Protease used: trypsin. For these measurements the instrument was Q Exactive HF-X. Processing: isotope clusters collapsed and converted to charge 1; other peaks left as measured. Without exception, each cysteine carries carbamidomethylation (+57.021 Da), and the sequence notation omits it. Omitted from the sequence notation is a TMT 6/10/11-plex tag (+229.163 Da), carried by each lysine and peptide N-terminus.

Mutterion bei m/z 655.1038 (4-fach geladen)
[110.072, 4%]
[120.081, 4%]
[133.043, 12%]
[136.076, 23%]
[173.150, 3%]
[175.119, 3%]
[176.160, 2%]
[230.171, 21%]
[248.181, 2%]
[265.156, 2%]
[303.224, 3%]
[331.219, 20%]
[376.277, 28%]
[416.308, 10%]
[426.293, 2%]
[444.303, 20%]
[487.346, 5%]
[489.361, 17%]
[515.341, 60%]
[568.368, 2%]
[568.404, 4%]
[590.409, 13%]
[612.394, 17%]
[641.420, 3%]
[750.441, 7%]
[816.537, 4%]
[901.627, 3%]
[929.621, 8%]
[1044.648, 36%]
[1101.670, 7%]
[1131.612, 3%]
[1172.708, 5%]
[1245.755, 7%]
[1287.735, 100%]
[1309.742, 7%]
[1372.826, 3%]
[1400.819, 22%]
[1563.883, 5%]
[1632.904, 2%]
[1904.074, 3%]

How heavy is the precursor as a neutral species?
The expression (m/z − 1.00728) × 4 evaluates to 2616.386 Da.

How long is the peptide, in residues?
Number of residues: 18.

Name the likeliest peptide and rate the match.
AKASLN(+0.98)GADIYSGCCTLK
Probability: 99%

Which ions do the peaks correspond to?
133.043 -> imm. C(cam); 136.076 -> imm. Y; 230.171 -> whole tag; 376.277 -> y1; 489.361 -> y2; 590.409 -> y3; 750.441 -> y4; 816.537 -> b4; 901.627 -> a5; 929.621 -> b5; 1044.648 -> b6; 1101.670 -> b7; 1172.708 -> b8; 1287.735 -> b9; 1372.826 -> a10; 1400.819 -> b10; 1563.883 -> b11; 1632.904 -> b12-H2O

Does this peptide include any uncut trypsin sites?
It contains 1, located after K2.

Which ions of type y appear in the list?
y1, y2, y3 and y4.

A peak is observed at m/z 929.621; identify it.
The signal at m/z 929.621 corresponds to b5, namely the first 5 residues (AKASL), charge 1+.

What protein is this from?
Heterogeneous nuclear ribonucleoprotein L (HNRNPL, P14866), residues 247 to 264.